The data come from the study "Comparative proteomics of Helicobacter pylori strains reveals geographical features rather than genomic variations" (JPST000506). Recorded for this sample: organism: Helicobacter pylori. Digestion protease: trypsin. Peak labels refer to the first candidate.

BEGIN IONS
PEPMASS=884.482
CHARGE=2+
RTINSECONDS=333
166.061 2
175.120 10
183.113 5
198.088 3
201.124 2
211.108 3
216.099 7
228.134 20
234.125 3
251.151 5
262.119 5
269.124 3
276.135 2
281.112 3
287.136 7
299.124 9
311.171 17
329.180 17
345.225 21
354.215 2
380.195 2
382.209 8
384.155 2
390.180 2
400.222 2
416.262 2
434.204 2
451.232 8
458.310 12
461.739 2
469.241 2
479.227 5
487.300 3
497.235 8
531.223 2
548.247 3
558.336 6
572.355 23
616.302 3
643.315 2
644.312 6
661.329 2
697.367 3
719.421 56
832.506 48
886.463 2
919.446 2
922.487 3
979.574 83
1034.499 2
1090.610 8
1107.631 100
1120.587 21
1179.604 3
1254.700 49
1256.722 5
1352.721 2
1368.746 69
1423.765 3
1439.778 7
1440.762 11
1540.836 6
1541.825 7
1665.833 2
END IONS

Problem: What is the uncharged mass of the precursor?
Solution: Neutral mass: 1766.949 Da; formula: (m/z − 1.00728) × 2.

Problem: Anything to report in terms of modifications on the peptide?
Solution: No, there is none to report.

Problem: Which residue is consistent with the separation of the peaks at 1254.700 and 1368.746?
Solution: The spacing comes out at 114.046. That corresponds to asparagine (N), residue mass 114.043.

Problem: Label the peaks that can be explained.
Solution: 175.12 is y1, 345.23 is y3, 458.31 is y4, 572.36 is y5, 719.42 is y6, 832.51 is y7, 979.57 is y8, 1107.63 is y9, 1254.70 is y10, 1368.75 is y11, 1439.78 is y12, 1540.84 is y13, 228.13 is b2, 329.18 is b3, 400.22 is b4, 661.33 is b6, 1090.61 is y9-17, 211.11 is b2-17, 311.17 is b3-18, 382.21 is b4-18, 497.24 is b5-17, 643.32 is b6-18, 644.31 is b6-17, 198.09 is int(NT-18), 216.10 is int(NT), 234.13 is int(NF-28), 262.12 is int(NF), 269.12 is int(NTA-18), 276.14 is int(FQ), 287.14 is int(NTA), 390.18 is int(NFQ), 434.20 is int(TANF)

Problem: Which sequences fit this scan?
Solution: INTANFQFLFNLGLR (0.99)

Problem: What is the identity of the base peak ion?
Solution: You are looking at y9 at m/z 1107.631, which corresponds to the last 9 residues (QFLFNLGLR), charge 1+.